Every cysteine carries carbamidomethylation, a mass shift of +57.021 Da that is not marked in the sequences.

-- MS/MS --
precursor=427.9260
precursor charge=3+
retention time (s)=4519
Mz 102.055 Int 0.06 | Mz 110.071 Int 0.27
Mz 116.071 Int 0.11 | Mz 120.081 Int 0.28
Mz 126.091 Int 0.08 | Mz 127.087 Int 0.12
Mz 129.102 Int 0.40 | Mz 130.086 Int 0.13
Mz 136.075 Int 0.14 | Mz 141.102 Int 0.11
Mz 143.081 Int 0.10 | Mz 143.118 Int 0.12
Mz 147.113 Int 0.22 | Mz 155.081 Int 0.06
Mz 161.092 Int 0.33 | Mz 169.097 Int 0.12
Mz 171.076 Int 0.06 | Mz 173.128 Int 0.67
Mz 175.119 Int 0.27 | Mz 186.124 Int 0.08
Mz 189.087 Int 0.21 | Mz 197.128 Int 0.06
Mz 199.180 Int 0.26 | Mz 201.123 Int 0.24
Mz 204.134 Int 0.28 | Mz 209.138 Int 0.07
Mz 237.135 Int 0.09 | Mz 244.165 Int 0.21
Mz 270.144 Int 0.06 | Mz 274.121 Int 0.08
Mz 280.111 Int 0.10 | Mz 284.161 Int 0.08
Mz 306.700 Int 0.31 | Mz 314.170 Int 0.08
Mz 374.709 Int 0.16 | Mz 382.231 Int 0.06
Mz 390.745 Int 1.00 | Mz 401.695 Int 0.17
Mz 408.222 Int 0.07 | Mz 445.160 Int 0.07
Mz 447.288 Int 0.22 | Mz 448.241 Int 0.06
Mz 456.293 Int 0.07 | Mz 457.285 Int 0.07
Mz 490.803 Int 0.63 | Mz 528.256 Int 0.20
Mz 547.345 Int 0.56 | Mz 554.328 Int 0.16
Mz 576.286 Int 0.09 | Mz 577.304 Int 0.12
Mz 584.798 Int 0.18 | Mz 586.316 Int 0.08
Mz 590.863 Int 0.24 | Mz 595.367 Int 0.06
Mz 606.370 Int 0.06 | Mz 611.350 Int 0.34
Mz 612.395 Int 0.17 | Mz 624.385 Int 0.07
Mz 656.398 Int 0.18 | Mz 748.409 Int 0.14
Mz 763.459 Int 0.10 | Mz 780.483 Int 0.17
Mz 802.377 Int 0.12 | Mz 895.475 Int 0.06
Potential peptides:
#1 TSLSLPAPAIRR (secure)
Formula: C56H100N18O16
Calculated mass: 1280.7565 Da
Precursor error: -0.2 ppm
Explained intensity: 51%
Bond coverage: 7 of 11
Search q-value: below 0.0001
Protein match: Phospholipid phosphatase 3 (Plpp3, Q99JY8)
Position in protein: 283-294
Protein's organism: Mus musculus
Observed mass: 1280.756 Da
Order taken from the database: P6-A7, P8-R11
Assignments:
y1 175.119
y5 612.395
y5^2+ 306.700
y7 780.483
y7^2+ 390.745
y8^2+ 447.288
y9^2+ 490.803
y10^2+ 547.345
y11^2+ 590.863
b2 189.087
b11^2+ 554.328
y5-NH3 595.367
y7-NH3 763.459
y7-NH3^2+ 382.231
b2-H2O 171.076
b3-H2O 284.161
a2 161.092
int(PA-CO) 141.102
int(PA) 169.097
int(SL-CO) 173.128
int(SL) 201.123
int(PAPAIR) 606.370

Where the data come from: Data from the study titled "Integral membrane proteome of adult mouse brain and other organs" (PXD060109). Taxonomy: Mus musculus. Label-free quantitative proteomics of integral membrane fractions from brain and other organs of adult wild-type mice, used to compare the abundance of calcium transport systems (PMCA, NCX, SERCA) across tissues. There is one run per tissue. Experimental condition: genotype: wild type; material: forebrain; extract: integral membrane fraction (carbonate-extracted); time: adult. Digestion: trypsin.